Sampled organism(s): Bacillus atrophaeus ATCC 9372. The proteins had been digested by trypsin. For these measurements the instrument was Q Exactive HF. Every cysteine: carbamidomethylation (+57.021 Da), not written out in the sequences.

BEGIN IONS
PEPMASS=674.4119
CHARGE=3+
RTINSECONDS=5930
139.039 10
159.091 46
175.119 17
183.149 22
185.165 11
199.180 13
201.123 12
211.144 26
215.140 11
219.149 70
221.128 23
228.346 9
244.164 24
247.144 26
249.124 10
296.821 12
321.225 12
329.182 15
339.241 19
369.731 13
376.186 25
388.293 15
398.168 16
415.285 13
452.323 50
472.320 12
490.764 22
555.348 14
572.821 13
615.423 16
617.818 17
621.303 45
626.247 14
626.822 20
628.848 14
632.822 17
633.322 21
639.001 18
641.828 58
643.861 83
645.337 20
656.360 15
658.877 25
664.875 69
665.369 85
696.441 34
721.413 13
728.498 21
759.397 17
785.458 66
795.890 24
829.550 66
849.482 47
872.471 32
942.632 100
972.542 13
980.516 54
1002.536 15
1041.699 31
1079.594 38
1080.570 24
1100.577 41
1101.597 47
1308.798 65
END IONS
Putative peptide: KPIIPGDQMVITLNIIKK
Probability correct: 99%
Mods: none
Chemical formula: C93H165N23O24S
Matched intensity: 33%
Cleavages seen: 10 of 17
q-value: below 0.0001
Observed mass: 2020.214 Da
What each peak is: 321.225 = b3-H2O, 329.182 = int(TLN), 339.241 = b3, 388.293 = y3, 398.168 = int(PGDQ), 415.285 = y7++, 452.323 = b4, 490.764 = b9++, 615.423 = y5, 721.413 = b7, 728.498 = y6, 785.458 = y14++, 829.550 = y7, 849.482 = b8, 942.632 = y8, 980.516 = b9, 1041.699 = y9, 1079.594 = b10